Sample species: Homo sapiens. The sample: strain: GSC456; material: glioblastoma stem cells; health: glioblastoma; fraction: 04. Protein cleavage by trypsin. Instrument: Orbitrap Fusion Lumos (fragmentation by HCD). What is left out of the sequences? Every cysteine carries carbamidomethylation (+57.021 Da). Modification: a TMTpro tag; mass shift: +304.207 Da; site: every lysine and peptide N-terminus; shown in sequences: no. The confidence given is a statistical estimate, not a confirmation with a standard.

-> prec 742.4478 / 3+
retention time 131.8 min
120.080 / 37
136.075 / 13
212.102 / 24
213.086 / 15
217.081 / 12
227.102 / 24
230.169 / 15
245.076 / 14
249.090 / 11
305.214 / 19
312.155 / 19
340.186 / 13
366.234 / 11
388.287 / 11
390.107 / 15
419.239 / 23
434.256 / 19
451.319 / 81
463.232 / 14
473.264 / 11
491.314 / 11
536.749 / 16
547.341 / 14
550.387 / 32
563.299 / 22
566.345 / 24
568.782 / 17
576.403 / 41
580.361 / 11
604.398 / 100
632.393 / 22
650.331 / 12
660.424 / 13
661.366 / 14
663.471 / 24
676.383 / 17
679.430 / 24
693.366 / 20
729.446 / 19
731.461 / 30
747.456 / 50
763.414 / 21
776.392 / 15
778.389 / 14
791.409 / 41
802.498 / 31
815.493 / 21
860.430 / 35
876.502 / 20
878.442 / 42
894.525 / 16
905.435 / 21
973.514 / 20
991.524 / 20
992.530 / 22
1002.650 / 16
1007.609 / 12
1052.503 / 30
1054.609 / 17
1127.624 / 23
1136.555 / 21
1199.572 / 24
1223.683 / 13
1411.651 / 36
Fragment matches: imm. F 120.08, cleaved tag 305.21, int(PEI) 340.19, b1 434.26, y1 451.32, b2 547.34, y2 550.39, y7²⁺ 566.35, b3 660.42, y3 663.47, b4-H2O 729.45, b4 747.46, b5 894.53, y6 1002.65, b6 1007.61, b8 1223.68
Top candidate: ELISFLSEPEILVK
Match confidence: 99%
Molecular formula: C92[13C]14H175N17[15N]4O29
Precursor error: +0.0 ppm
Explained intensity: 27%
Order not shown by the fragments: P9-I11